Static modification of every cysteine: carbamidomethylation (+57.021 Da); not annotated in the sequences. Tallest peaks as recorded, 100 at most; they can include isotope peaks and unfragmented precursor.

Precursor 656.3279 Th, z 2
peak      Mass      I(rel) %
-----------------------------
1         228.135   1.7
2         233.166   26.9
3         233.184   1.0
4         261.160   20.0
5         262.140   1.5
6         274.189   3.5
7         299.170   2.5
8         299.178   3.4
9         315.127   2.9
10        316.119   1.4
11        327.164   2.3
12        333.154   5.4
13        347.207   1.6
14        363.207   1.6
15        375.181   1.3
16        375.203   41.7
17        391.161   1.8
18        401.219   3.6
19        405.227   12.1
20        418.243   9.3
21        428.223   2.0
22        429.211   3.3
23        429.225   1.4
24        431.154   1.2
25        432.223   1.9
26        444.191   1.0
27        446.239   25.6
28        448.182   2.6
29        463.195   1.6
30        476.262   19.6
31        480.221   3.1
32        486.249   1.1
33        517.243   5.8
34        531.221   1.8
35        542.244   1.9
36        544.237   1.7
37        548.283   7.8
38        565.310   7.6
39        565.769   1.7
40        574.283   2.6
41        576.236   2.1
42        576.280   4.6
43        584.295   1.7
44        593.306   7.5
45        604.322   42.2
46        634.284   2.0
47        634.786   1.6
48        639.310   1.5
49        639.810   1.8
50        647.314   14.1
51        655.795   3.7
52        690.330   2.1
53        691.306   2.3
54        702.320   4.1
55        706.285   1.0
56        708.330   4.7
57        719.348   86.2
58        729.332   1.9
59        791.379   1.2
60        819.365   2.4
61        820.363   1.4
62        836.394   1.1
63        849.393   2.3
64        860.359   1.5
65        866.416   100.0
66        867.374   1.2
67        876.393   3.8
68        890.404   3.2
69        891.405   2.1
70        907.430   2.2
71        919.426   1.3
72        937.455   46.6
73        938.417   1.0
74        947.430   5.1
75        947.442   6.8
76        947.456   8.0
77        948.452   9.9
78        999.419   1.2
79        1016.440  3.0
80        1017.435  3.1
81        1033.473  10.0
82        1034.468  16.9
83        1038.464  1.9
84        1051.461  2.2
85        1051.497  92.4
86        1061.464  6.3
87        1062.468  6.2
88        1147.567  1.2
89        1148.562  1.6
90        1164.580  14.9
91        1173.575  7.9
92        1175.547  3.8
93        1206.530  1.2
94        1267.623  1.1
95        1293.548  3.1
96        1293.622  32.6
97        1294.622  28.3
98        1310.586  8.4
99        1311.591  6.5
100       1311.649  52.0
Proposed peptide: FLNAFDQAMVR
P(correct): 0.99
Mods: none
Calculated monoisotopic mass: 1310.6441 Da
Error: -2.2 ppm
Intensity explained: 74%
Backbone bonds with an ion: 9 of 10
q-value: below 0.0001
Organism: Akkermansia muciniphila
Measured neutral mass: 1310.641 Da
Order taken from the database: V10-R11
Annotation: 274.189 [y2], 405.227 [y3], 476.262 [y4], 604.322 [y5], 719.348 [y6], 866.416 [y7], 937.455 [y8], 1051.497 [y9], 1164.580 [y10], 261.160 [b2], 375.203 [b3], 446.239 [b4], 593.306 [b5], 708.330 [b6], 836.394 [b7], 907.430 [b8], 1038.464 [b9], 702.320 [y6-NH3], 849.393 [y7-NH3], 1034.468 [y9-NH3], 517.243 [y9-H2O 2+], 574.283 [y10-NH3 2+], 429.211 [b4-NH3], 576.280 [b5-NH3], 691.306 [b6-NH3], 819.365 [b7-NH3], 890.404 [b8-NH3], 233.166 [a2], 347.207 [a3], 418.243 [a4], 565.310 [a5], 1311.649 [p], 228.135 [internal LN], 299.170 [internal LNA], 315.127 [internal DQA], 333.154 [internal NAF], 391.161 [internal FDQ], 448.182 [internal NAFD], 820.363 [b7-NH3 iso1], 891.405 [b8-NH3 iso1]

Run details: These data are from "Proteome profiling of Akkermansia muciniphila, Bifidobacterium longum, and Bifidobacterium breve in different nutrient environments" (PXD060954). The analysed material came from Akkermansia muciniphila ATCC BAA-835. Sample details: strain: ATCC BAA-835; treatment: monoculture; medium: BHI base medium; material: cell pellet; time: 24 h. The proteins had been digested by trypsin. The instrument was timsTOF Pro.